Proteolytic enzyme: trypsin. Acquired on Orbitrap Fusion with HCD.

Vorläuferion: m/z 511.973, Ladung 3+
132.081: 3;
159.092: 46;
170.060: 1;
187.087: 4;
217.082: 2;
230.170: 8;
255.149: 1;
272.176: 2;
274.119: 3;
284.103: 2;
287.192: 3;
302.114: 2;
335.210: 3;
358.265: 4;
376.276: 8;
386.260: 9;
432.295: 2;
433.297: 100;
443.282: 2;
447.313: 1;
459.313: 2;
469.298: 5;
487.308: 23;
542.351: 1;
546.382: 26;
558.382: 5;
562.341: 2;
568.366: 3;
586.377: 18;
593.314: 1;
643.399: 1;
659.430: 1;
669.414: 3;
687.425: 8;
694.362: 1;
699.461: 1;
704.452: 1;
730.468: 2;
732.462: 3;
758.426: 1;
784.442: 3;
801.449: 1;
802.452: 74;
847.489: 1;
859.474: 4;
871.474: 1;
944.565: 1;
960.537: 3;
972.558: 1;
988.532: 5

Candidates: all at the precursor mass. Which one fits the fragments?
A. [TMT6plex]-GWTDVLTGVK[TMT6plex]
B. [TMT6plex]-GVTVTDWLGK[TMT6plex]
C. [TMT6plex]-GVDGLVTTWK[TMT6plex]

Option B.

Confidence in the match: confident
Interpreted peaks: 433.297 y2 | 802.452 b6 | 159.092 W immonium | 546.382 y3 | 487.308 b3 | 586.377 b4 | 386.260 b2 | 230.170 tag ion | 376.276 y1 | 687.425 b5 | 469.298 b3-18 | 988.532 b7 | 558.382 a4 | 358.265 a2 | 960.537 a7 | 274.119 DW-28 internal | 784.442 b6-18 | 732.462 y4 | 669.414 b5-18 | 287.192 b1 | 568.366 b4-18 | 217.082 TD internal | 302.114 DW internal | 459.313 a3 | 847.489 y5 | 659.430 a5